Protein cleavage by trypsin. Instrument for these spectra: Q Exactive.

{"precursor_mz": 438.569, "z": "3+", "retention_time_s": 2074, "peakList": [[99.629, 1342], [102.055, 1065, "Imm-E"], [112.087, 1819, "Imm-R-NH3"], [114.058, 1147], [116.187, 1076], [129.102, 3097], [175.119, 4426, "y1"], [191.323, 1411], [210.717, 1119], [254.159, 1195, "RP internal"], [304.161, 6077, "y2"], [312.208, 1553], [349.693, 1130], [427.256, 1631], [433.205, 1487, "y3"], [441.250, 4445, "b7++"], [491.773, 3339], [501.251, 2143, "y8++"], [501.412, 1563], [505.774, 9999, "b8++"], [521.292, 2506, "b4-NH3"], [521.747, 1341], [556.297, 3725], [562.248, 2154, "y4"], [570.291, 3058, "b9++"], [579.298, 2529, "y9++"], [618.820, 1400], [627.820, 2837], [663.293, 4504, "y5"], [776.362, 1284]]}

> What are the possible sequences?
RRPQLTEEER
ID confidence: very high
Other candidates: none

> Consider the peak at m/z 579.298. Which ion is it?
The identity of the m/z 579.298 peak is y9++: the last 9 residues (RPQLTEEER), charge 2+.

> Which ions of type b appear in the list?
b7, b8 and b9.

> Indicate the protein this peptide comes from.
Uncharacterized protein (Tc00.1047053507053.40, Q4DTK1, Trypanosoma cruzi), residues 36 to 45.